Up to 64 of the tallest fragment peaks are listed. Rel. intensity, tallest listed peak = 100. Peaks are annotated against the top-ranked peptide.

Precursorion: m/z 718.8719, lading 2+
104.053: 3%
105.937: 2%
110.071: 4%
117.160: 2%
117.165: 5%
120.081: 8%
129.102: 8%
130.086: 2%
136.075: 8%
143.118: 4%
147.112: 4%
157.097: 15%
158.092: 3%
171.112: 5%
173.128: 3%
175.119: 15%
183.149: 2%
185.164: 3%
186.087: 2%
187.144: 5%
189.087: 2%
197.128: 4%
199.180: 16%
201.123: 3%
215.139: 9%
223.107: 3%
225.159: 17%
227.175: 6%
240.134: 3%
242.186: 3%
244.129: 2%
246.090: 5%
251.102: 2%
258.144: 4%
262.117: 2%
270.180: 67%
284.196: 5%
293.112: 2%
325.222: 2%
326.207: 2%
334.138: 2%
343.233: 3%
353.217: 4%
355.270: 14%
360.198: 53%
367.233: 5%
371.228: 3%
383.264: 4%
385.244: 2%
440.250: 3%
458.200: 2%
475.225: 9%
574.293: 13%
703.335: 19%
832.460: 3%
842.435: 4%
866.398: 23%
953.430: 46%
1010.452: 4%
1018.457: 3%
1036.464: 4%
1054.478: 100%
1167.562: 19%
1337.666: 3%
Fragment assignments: 175.119 y1, 360.198 y3, 475.225 y4, 574.293 y5, 703.335 y6, 866.398 y7, 953.430 y8, 1054.478 y9, 1167.562 y10, 1337.666 y12, 157.097 b2, 270.180 b3, 383.264 b4, 158.092 y1-NH3, 458.200 y4-NH3, 1036.464 y9-H2O, 129.102 a2, 242.186 a3, 355.270 a4, 143.118 internal GL-CO, 171.112 internal GL, 186.087 internal GQ, 187.144 internal IT-CO, 189.087 internal TS, 197.128 internal IT-H2O, 199.180 internal LI-CO, 215.139 internal IT, 223.107 internal SY-CO, 227.175 internal LI, 251.102 internal SY, 284.196 internal GLI, 293.112 internal YE, 385.244 internal GLIT, 136.075 Y immonium
Sequence: VGLITSYEVDGQR 0.99
Theoretical neutral mass: 1435.7307 Da; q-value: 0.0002; Protein match: Adenylosuccinate synthetase (purA, B5Y8A7); Residues: 325-337; Organism: Coprothermobacter proteolyticus

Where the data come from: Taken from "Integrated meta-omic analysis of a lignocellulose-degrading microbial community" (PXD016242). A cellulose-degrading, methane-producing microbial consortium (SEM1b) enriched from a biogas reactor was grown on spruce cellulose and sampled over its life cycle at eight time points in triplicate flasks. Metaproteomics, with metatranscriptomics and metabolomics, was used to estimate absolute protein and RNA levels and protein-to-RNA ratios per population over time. Experimental condition: organism: SEM1b microbial consortium (Ruminiclostridium thermocellum, Coprothermobacter proteolyticus, Methanothermobacter thermautotrophicus and others); material: cells from culture; medium: spruce cellulose medium; time: 18 h. The digesting enzyme was trypsin. Mass spectrometer Q Exactive, fragmentation HCD.